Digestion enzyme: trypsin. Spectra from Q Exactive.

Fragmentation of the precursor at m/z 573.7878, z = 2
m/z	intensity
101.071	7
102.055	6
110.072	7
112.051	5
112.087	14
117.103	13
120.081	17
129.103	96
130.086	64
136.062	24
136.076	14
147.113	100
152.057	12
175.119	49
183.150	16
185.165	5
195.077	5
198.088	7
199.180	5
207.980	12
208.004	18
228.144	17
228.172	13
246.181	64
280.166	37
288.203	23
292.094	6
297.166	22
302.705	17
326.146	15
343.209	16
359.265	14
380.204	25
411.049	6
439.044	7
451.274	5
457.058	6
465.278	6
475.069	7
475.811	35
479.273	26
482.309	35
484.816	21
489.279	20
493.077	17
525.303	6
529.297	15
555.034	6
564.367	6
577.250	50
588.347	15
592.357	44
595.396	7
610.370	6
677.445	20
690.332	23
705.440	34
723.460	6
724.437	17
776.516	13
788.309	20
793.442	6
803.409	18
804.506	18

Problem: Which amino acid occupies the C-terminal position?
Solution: Lysine [K].

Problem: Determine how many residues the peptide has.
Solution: A total of 9 residues.

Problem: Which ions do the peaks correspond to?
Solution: imm(R-17) (112.087), y1-18 (129.103), y1-17 (130.086), y1 (147.113), b2 (228.144), y2-18 (228.172), y2 (246.181), b3-98 (297.166), y3 (359.265), b5-98 (577.250), b6-98 (690.332), b6 (788.309), b7-98 (803.409)

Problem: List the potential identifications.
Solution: RAS(ph)T(ph)VLIVK [0.99]

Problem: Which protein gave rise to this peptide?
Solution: FAD binding domain-containing protein (NCU03697, Q1K7Z8), residues 57 to 65.

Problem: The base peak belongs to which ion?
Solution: The peak at m/z 147.113 is assigned to y1, which represents the last residue (K), charge 1+.

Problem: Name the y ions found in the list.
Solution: y1, y2 and y3.